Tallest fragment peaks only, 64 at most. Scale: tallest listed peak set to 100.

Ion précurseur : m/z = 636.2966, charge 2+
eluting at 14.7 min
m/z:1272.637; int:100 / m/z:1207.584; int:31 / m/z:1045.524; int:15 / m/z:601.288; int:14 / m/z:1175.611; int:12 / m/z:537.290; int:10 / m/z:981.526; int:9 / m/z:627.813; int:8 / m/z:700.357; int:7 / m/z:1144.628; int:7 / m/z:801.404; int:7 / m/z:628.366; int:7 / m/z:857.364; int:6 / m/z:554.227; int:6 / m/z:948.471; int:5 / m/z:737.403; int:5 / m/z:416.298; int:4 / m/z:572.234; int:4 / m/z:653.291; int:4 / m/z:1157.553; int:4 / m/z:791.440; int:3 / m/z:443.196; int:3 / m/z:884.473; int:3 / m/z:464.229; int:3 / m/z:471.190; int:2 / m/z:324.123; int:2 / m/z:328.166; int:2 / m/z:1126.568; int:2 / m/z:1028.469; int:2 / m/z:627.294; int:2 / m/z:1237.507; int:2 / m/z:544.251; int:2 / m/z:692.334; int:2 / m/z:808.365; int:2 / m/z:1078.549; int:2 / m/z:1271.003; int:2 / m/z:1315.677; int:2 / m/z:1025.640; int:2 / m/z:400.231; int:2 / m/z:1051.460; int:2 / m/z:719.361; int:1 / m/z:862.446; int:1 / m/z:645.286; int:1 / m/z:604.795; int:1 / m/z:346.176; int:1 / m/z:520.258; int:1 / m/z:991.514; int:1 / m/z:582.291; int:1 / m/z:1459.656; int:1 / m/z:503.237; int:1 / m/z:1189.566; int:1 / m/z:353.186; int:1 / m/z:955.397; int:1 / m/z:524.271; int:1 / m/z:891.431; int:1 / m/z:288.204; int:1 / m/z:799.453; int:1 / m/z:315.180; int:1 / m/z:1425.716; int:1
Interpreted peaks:
324.12 b(3)
328.17 internal-PFT-18
346.18 internal-PFT
400.23 y(4)-64
443.20 a(4)
464.23 y(4)
471.19 b(4)
537.29 y(5)-64
554.23 b(5)-18
572.23 b(5)
601.29 y(5)
627.29 p-18(2+)
653.29 b(6)-18
700.36 y(6)
737.40 y(7)-64
801.40 y(7)
808.37 b(7)
884.47 y(8)-64
948.47 y(8)
955.40 b(8)
981.53 y(9)-64
1045.52 y(9)
Top hit: (-17.03)-QDPFTVHM(+15.99)AAR
ID confidence: 0.99
Not ruled out: n/a
Modified residues: cyclisation to pyroglutamate on the N-terminus and oxidation on M8; Error: +1.7 ppm; Matched intensity: 33%; Backbone bonds with an ion: 7 of 10; From protein: V-type proton ATPase subunit H (Atp6v1h, Q8BVE3); Protein positions: 133-143; Species: Mus musculus; Observed mass: 1270.579 Da; Order taken from the database: Q1-D2, A9-R11

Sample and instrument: In terms of species, the sample is from Mus musculus. Sample conditions: extract: BONCAT-labelled protein enrichment (DBCO beads). Digest: trypsin. The data come from timsTOF Pro.